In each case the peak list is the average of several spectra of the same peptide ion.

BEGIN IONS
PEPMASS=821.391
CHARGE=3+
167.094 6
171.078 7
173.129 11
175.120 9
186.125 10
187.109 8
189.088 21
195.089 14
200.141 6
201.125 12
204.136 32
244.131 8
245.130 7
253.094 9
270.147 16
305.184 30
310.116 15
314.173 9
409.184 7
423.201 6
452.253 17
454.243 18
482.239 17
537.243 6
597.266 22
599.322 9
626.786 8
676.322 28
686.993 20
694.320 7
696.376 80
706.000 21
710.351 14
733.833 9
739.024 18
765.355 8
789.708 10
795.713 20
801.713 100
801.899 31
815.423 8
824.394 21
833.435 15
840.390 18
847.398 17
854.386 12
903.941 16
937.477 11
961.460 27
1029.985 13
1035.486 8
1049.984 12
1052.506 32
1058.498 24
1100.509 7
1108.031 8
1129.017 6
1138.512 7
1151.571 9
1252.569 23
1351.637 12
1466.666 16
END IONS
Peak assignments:
171.078	b2-18
186.125	y2-18
187.109	y2-17
189.088	b2
204.136	y2
270.147	b3-18
305.184	y3
310.116	int. GHD
409.184	int. VGHD
423.201	int. GHDL
452.253	y4
454.243	a5
482.239	b5
597.266	b6
599.322	y5
696.376	y6
710.351	b7
815.423	y7-18
824.394	b8
833.435	y7
937.477	b9
1035.486	b10-17
1052.506	b10
1151.571	b11
Candidate: STVGHDLNLDVCSKC[Carbamidomethyl]HPFFTGK
Est. probability: 0.99
Chemical formula: C107H164N30O33S2
Intensity explained: 42%
Cleavages seen: 14 of 21
Organism: Escherichia coli

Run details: The sample was obtained from Escherichia coli. The data were collected using HCD fragmentation.